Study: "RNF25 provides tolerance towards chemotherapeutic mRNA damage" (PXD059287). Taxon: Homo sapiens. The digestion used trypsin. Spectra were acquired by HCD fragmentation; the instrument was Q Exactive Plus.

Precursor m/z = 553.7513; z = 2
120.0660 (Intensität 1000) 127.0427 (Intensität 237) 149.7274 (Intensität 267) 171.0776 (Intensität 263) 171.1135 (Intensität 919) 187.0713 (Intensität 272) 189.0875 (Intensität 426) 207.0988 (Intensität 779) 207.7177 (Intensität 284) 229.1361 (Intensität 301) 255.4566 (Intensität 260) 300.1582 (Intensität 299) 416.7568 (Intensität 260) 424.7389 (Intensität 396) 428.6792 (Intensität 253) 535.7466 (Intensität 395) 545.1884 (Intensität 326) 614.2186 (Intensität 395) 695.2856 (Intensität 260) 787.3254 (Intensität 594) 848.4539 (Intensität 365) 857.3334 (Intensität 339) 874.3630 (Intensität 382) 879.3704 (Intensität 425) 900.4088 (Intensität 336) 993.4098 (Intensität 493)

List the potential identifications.
IGEDNEK(gg)ST, probability 0.99

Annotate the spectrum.
y1 (120.0660); b2 (171.1135); int. GE (187.0713); y2-H2O (189.0875); y2 (207.0988); b3 (300.1582); b7 (900.4088); y8 (993.4098)

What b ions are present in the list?
b2, b3 and b7.

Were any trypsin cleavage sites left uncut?
Zero missed sites.